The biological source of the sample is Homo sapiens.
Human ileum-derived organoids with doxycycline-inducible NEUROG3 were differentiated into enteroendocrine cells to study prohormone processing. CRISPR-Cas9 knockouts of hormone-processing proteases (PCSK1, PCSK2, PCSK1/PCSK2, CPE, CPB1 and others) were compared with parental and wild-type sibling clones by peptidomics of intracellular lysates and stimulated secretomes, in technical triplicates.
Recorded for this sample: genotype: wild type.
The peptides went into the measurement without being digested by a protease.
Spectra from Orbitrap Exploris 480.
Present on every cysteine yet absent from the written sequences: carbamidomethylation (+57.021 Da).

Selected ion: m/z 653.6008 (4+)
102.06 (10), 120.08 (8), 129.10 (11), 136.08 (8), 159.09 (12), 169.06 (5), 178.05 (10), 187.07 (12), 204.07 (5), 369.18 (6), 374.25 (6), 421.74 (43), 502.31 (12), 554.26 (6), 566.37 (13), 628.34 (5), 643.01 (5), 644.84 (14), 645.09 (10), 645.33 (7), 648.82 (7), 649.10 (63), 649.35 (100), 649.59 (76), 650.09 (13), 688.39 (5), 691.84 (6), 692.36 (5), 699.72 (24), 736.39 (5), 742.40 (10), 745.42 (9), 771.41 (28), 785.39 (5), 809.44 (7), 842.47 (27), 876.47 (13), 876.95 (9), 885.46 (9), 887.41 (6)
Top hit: EGLSQGLVDREKGLSAEPGWQAKR
Est. probability: 90%
Molecular formula: C112H183N35O37; Precursor mass error: +8.7 ppm; Matched intensity: 75%; Bond coverage: 10 of 23; From protein: Chromogranin-A (CHGA, P10645); Location: 204-227; Neutral mass: 2610.374 Da
Fragment assignments: 102.06 = a(1); 159.09 = W immonium; 169.06 = b(2)-H2O; 187.07 = b(2); 369.18 = b(4)-H2O; 374.25 = y(3); 421.74 = y(7)++; 502.31 = y(4); 554.26 = b(6)-H2O; 643.01 = y(17)+++; 649.10 = precursor-H2O++++; 649.35 = precursor-NH3++++; 649.59 = precursor-NH3++++ isotope; 688.39 = y(5); 699.72 = y(19)+++; 742.40 = y(20)+++; 745.42 = y(6); 771.41 = y(21)+++; 842.47 = y(7); 876.95 = b(17)-NH3++; 885.46 = b(17)++